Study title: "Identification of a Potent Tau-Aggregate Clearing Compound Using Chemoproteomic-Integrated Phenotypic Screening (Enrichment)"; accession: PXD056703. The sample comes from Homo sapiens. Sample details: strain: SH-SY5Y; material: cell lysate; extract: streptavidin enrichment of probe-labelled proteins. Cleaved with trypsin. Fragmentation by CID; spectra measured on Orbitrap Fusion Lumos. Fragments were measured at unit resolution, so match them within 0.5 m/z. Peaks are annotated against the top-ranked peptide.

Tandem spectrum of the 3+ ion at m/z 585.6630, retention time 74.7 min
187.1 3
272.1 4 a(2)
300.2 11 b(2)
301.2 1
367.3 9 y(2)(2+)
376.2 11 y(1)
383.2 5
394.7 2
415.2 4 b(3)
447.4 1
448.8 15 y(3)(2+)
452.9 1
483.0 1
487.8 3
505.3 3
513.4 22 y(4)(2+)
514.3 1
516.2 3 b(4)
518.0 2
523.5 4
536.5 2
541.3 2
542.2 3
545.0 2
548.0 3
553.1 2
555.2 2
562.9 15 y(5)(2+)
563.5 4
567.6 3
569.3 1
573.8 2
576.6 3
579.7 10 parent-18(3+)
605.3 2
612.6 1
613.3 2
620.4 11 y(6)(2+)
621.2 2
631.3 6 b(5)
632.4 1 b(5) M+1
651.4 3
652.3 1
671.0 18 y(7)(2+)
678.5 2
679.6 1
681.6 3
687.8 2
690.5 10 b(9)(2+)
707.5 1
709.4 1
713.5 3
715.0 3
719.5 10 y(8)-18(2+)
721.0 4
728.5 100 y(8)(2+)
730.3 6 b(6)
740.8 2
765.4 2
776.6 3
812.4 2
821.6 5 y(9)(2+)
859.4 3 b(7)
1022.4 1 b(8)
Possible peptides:
#1 LWDTDVEYK[TMT6plex]K[TMT6plex]	confident, 99%
Calculated mass: 1753.9656 Da; Precursor error: +0.9 ppm; Matched intensity: 74%; Cleavages seen: 9 of 9; Precursor neutral mass: 1753.967 Da